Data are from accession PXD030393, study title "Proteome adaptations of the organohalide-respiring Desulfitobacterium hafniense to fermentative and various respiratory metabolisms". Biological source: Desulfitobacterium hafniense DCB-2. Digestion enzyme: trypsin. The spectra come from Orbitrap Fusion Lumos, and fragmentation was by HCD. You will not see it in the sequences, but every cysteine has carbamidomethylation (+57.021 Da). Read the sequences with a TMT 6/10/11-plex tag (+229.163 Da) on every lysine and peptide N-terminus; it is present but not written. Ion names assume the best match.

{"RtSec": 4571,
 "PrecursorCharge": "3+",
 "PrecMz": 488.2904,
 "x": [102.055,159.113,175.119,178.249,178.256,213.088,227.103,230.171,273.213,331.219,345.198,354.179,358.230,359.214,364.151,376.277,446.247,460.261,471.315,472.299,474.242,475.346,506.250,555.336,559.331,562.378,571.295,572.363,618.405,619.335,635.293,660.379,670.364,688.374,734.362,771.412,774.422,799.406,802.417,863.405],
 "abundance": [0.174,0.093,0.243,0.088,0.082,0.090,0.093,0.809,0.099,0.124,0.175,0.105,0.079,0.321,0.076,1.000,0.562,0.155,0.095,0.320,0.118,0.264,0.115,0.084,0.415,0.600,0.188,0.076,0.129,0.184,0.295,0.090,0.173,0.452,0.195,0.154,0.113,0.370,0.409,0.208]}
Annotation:
102.055,Imm-E
230.171,cleaved tag
331.219,b_1
376.277,y_1
446.247,b_2
475.346,y_2
559.331,b_3
562.378,y_3
660.379,a_4
670.364,b_4-H2O
688.374,b_4
774.422,a_5
802.417,b_5
Likeliest peptide: TDLENVSVK
Confidence: secure
Other contenders: none close
Calculated monoisotopic mass: 1461.8445 Da
Precursor error: +3.4 ppm
Backbone bonds with an ion: 8 of 8
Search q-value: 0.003
Source protein: 2-C-methyl-D-erythritol 2,4-cyclodiphosphate synthase (ispF, B8G1T9)
Location: 123-131
Organism: Desulfitobacterium hafniense
Observed mass: 1461.849 Da
Order not fixed by the main ion series: none